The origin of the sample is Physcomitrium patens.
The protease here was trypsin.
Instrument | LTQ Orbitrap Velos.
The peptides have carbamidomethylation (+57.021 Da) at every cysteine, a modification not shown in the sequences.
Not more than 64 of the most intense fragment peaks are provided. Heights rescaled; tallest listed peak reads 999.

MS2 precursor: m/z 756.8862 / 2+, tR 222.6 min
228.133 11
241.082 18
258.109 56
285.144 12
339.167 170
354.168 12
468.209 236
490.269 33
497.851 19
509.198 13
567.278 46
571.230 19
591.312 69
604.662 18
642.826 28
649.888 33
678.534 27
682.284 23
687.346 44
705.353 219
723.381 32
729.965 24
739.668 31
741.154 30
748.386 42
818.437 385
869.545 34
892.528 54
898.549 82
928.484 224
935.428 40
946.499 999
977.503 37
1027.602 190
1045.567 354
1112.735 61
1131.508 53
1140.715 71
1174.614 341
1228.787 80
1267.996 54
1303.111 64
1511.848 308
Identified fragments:
ion	m/z
y4	490.269
y5	591.312
y6	705.353
y7	818.437
y8	946.499
y9	1045.567
y10	1174.614
b3	339.167
b4	468.209
b5	567.278
y6-H2O	687.346
y8-H2O	928.484
y11-H2O²⁺	642.826
int VQ	228.133
int QE	258.109
First choice: [-17.0265]-QVQEVQLNTSLDR 0.99
Elemental formula: C63H105N19O24 | Error: -0.1 ppm | Backbone bonds with an ion: 7 of 12